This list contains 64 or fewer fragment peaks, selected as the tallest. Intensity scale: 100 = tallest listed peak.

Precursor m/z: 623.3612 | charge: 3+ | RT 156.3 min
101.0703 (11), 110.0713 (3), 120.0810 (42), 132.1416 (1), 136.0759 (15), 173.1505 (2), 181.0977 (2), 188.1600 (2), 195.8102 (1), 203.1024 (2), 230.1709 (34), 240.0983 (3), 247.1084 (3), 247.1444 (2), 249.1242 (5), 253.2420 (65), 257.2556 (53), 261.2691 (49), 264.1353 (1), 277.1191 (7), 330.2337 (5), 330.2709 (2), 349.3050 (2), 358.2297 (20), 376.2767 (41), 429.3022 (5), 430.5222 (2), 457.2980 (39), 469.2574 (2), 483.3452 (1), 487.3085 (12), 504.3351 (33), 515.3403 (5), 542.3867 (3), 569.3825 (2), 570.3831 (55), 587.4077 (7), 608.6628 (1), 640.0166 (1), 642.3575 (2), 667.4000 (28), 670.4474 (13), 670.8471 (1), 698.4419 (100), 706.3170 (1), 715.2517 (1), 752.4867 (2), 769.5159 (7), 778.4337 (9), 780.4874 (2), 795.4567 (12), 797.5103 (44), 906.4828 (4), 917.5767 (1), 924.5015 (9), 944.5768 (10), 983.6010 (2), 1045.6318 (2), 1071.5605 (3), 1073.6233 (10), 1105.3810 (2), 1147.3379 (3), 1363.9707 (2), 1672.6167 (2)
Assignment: (+229.16)-QVLQVFEQYQK(+229.16)
Certainty: secure, 99%
Modifications: a TMT 6/10/11-plex tag on the N-terminus and a TMT 6/10/11-plex tag on K11
Elemental formula: C81[13C]8H140N18[15N]2O23
Theoretical neutral mass: 1867.0609 Da
Error: +0.5 ppm
Share of listed intensity explained: 71%
Backbone bonds with an ion: 10 of 10
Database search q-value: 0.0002
Protein match: Sperm-associated antigen 6 (MGAL_10B072896, A0A8B6GL71)
Protein positions: 5-15
Organism: Mytilus galloprovincialis
Assignments: 101.0703 is imm(Q) | 120.0810 is imm(F) | 136.0759 is imm(Y) | 230.1709 is intact tag | 247.1444 is VF internal | 249.1242 is FE-CO internal | 277.1191 is FE internal | 330.2337 is a1 | 358.2297 is b1 | 376.2767 is y1 | 429.3022 is a2 | 457.2980 is b2 | 487.3085 is y2-NH3 | 504.3351 is y2 | 542.3867 is a3 | 570.3831 is b3 | 667.4000 is y3 | 670.4474 is a4 | 698.4419 is b4 | 769.5159 is a5 | 778.4337 is y4-NH3 | 780.4874 is b5-NH3 | 795.4567 is y4 | 797.5103 is b5 | 906.4828 is y5-H2O | 924.5015 is y5 | 944.5768 is b6 | 1045.6318 is a7 | 1071.5605 is y6 | 1073.6233 is b7

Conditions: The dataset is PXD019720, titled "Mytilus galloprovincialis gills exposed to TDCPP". Sample source (organism): Mytilus galloprovincialis. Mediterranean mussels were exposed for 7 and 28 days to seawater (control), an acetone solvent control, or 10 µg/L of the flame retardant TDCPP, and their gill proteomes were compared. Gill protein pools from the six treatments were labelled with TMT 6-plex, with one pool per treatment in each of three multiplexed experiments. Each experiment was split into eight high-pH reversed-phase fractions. The protein sample was treated with trypsin for digestion. Which instrument? LTQ Orbitrap Elite.